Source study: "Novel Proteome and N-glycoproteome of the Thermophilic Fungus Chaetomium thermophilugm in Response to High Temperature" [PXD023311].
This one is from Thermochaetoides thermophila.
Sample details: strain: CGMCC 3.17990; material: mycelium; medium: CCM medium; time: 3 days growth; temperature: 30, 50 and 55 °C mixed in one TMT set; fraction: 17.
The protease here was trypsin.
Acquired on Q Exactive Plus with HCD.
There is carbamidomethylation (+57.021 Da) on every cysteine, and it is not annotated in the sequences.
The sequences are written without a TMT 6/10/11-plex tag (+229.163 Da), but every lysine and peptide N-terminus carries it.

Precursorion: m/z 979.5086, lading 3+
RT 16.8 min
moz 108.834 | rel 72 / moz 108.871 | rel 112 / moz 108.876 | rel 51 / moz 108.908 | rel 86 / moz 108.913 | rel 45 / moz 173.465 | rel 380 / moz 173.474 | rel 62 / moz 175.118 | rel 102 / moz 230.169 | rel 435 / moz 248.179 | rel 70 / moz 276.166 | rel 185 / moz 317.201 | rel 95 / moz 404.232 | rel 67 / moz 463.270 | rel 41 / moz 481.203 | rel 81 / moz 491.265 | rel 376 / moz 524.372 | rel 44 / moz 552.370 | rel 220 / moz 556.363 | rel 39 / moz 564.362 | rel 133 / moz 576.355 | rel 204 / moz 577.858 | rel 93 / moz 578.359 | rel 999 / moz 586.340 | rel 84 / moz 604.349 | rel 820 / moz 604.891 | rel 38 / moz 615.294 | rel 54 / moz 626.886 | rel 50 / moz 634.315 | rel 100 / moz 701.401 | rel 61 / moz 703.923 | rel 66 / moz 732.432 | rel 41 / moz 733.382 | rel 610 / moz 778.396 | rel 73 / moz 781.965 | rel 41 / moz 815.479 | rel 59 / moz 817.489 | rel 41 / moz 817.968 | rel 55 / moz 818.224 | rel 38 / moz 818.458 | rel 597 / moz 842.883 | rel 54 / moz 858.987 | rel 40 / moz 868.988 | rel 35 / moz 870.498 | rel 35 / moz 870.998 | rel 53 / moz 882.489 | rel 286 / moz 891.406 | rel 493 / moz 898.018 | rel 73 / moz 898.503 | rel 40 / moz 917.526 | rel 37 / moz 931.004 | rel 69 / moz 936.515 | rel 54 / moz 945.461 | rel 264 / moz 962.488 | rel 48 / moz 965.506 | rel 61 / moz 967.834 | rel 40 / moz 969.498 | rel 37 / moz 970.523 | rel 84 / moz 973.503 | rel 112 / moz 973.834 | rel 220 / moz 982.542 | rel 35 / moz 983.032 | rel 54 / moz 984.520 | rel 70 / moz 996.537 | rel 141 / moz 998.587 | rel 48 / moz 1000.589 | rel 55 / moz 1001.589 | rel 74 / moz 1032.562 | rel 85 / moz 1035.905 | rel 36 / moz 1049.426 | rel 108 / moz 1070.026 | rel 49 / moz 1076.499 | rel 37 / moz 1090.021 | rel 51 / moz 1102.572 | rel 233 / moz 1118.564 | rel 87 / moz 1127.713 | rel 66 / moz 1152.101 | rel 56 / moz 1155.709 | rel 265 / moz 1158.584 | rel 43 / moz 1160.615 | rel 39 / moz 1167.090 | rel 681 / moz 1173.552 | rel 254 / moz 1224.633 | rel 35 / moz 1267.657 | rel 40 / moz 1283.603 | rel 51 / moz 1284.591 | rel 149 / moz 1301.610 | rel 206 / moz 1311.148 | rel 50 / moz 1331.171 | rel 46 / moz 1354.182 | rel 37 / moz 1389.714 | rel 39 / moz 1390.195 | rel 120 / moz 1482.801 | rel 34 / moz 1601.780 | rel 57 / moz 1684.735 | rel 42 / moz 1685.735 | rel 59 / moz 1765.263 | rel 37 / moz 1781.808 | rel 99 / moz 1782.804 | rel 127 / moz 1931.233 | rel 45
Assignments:
  175.118 y1
  230.169 tag ion
  276.166 y2
  317.201 b1
  404.232 b2
  463.270 a3
  481.203 PPGGGD internal
  491.265 b3
  552.370 PPK internal
  576.355 a4
  578.359 b7++
  586.340 b4-H2O
  604.349 b4
  626.886 b8++
  634.315 y6
  701.401 b5
  703.923 b10++
  732.432 b11++
  733.382 y7
  818.458 b13++
  842.883 y17++
  882.489 b14++
  891.406 y18++
  931.004 b15++
  945.461 y9
  973.503 precursor-H2O+++
  973.834 precursor-NH3+++
  996.537 b16++
  1070.026 y19++
  1076.499 y10
  1102.572 b18++
  1118.564 y20++
  1127.713 a7
  1152.101 b19++
  1155.709 b7
  1158.584 y21-NH3++
  1167.090 y21++
  1173.552 y11
  1283.603 y12-H2O
  1284.591 y12-NH3
  1301.610 y12
  1331.171 b23++
  1781.808 y18
  1782.804 y18 M+1
Top candidate: SSSLPPKPPGGGDQPMPDVGATETR
Estimated confidence: 99%
Also possible: none
Modified residues: only the fixed ones | Formula: C120[13C]8H208N32[15N]2O42S | Mass error: -2.6 ppm | Matched intensity: 73% | Cleavages seen: 18 of 24 | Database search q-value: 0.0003 | Source protein: U2 small nuclear ribonucleoprotein B'-like protein (CTHT_0054050, G0SBL9) | Organism: Chaetomium thermophilum